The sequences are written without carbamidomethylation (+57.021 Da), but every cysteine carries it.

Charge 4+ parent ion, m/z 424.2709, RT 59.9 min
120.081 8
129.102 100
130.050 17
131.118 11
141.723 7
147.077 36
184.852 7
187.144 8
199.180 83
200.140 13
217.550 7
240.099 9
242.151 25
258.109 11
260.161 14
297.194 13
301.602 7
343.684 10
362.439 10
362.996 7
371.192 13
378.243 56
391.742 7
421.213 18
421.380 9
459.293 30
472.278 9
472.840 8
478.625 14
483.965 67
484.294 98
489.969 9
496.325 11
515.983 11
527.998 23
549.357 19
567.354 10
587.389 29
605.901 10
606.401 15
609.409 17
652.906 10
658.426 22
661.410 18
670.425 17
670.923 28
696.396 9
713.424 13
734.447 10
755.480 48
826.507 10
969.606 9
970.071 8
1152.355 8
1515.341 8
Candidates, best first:
1. LIQEIKTLPAKAKIQ (0.99)
Error: +2.5 ppm; Intensity explained: 47%; Backbone bonds with an ion: 12 of 14; Termini: one end was not made by the enzyme; Order not fixed by the main ion series: A12-K13
Fragment assignments: 147.08 y1, 260.16 y2, 459.29 y4, 587.39 y5, 658.43 y6, 755.48 y7, 378.24 y7^2, 969.61 y9, 549.36 y10^2, 605.90 y11^2, 670.43 y12^2, 734.45 y13^2, 489.97 y13^3, 826.51 b7, 130.05 y1-NH3, 242.15 y2-H2O, 661.41 y12-H2O^2, 199.18 a2, 297.19 int. PAK, 371.19 int. IQE, 472.28 int. EIKT, 496.33 int. PAKAK, 609.41 int. PAKAKI

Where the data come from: Protein digestion was performed with Asp-N. For these measurements the instrument was Orbitrap Exploris 480 and fragmentation was done by HCD.